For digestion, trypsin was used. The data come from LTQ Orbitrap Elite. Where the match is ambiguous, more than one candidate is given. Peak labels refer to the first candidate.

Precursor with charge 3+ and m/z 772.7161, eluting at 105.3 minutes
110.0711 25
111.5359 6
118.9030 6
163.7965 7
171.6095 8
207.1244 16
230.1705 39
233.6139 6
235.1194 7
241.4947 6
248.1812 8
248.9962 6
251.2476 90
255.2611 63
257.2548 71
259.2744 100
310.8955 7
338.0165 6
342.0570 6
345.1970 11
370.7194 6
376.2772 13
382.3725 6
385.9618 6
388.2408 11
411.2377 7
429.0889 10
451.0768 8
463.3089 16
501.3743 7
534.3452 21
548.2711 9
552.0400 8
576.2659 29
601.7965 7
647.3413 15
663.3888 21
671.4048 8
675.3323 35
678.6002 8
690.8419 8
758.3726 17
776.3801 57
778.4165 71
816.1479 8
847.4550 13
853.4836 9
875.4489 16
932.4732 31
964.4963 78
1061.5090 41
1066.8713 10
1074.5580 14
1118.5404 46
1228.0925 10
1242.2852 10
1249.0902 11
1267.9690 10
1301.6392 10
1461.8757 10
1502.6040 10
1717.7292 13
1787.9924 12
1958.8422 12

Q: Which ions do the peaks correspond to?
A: 376.2772 = y1+, 463.3089 = y2+, 534.3452 = y3+, 663.3888 = y4+, 778.4165 = y5+, 964.4963 = y6+, 345.1970 = b1+, 576.2659 = b3+, 675.3323 = b4+, 776.3801 = b5+, 875.4489 = b6+, 932.4732 = b7+, 1061.5090 = b8+, 1118.5404 = b9+, 758.3726 = b5-H2O+, 388.2408 = a2+, 548.2711 = a3+, 647.3413 = a4+, 847.4550 = a6+, 207.1244 = int PH-CO, 235.1194 = int PH, 110.0711 = imm(H), 230.1705 = tag ion

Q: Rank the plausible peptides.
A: {"(tmt)-DAC(cam)VTVGEGPHWDEASK(tmt)": "99%"}

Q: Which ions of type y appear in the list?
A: y1, y2, y3, y4, y5 and y6.

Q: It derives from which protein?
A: Regucalcin (MGAL_10B087302, A0A8B6HEL4), residues 9 to 25.

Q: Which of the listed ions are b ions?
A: b1, b3, b4, b5, b6, b7, b8 and b9.